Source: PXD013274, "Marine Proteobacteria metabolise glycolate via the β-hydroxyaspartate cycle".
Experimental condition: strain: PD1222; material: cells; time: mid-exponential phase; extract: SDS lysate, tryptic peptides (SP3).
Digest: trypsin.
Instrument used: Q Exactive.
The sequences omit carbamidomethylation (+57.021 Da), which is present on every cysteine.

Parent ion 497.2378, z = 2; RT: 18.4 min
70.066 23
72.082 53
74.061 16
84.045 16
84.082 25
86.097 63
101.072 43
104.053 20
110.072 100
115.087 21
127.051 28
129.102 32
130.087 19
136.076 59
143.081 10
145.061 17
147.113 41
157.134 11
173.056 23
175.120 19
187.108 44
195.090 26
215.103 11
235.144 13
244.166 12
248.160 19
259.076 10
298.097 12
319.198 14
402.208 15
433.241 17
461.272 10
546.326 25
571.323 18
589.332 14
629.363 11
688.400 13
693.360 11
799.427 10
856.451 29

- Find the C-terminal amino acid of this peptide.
  K = lysine.

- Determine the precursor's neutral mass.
  The neutral mass is 992.461 Da, from (m/z − 1.00728) × 2.

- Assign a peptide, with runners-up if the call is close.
  GDQM(ox)LNATK
Chance of being right: 99%

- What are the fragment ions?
  74.061 is immonium T; 84.045 is immonium Q-NH3; 84.082 is immonium K-NH3; 86.097 is immonium L/I; 101.072 is immonium Q; 104.053 is immonium M; 129.102 is y1-H2O; 130.087 is y1-NH3; 145.061 is a2; 147.113 is y1; 173.056 is b2; 248.160 is y2; 319.198 is y3; 402.208 is y7-H2O 2+; 433.241 is y4; 546.326 is y5; 629.363 is y6-CH4SO; 693.360 is y6

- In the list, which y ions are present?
  y1, y2, y3, y4, y5 and y6.

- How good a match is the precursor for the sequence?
  Calculated m/z: 497.2371; error: +1.4 ppm.

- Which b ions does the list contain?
  b2.